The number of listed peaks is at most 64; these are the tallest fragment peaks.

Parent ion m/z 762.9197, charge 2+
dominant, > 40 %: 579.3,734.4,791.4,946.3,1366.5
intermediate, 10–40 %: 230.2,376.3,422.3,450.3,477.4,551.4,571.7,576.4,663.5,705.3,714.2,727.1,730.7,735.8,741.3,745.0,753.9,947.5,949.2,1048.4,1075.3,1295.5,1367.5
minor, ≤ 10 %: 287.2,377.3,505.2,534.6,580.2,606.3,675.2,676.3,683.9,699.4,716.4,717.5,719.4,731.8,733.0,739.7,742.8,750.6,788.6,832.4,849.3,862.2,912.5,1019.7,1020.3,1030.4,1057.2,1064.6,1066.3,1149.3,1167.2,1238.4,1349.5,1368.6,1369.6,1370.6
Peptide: (tmt)-GYEPDASVTK(tmt) (confidence 0.99)
Monoisotopic mass: 1523.8237 Da
Mass error: +0.7 ppm
Explained intensity: 59%
Bond coverage: 9 of 9
Protein's organism: Homo sapiens
Order not shown by the fragments: none
What each peak is: b1 = 287.2; y1 = 376.3; y1 M+1 = 377.3; a2 = 422.3; b2 = 450.3; y2 = 477.4; a3 = 551.4; y3 = 576.4; b3 = 579.3; b3 M+1 = 580.2; y4 = 663.5; y5-H2O = 716.4; y5 = 734.4; parent-H2O²⁺ = 753.9; b5 = 791.4; y6-NH3 = 832.4; y6 = 849.3; b6 = 862.2; y7 = 946.3; b7 = 949.2; b8-H2O = 1030.4; b8 = 1048.4

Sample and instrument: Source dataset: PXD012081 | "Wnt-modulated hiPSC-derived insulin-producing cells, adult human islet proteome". The sample was taken from Homo sapiens. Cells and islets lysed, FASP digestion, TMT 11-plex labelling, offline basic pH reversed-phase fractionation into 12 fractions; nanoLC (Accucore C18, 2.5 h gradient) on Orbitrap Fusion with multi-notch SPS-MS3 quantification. Sample conditions: run type: fraction series; material: hiPSC-derived pancreatic endocrine cells and adult pancreatic islets (mixed in TMT pool); extract: basic pH reversed-phase peptide fraction. Peptides were generated by digestion with trypsin. Fragment spectra were generated by CID and measured on Orbitrap Fusion. Fragment tolerance: 0.5 m/z.